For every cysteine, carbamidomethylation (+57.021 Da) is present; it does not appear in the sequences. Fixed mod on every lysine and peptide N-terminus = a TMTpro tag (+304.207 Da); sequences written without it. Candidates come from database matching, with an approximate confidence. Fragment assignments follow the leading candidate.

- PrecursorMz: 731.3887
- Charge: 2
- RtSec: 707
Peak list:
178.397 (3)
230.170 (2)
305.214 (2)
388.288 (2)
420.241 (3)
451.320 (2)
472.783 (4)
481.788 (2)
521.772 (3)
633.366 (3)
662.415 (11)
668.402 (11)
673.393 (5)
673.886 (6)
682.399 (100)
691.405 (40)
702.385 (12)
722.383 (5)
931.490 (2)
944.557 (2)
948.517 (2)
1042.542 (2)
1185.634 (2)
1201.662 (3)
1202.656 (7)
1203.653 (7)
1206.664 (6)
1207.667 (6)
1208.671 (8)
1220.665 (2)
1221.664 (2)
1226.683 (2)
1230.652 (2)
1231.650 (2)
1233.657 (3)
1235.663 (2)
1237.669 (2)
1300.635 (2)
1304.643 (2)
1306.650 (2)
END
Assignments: 305.214 tag ion, 420.241 b1, 451.320 y1, 472.783 y6-H3PO4++, 521.772 y6++, 633.366 b3, 662.415 y3, 682.399 prec-H3PO4++, 702.385 b4-H3PO4, 722.383 prec-H2O++, 944.557 y6-H3PO4, 1042.542 y6
Peptide matches: {"DGRS(ph)PNK": 0.95}
Mass error: -0.4 ppm | Bond coverage: 4 of 6 | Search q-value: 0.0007 | Protein: Protein capicua homolog (CIC, Q96RK0) | Position in protein: 1097-1103 | Species: Homo sapiens | Observed mass: 1460.763 Da

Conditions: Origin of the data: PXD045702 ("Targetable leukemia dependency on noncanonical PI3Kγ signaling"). The material is from Homo sapiens. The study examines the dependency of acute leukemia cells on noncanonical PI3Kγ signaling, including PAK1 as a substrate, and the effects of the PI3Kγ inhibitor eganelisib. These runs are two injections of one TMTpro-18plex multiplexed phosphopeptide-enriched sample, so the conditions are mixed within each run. Conditions of this sample: extract: phosphopeptide enrichment (Fe-NTA). Cleaved with trypsin. The spectra come from Orbitrap Fusion Lumos, and fragmentation was by HCD.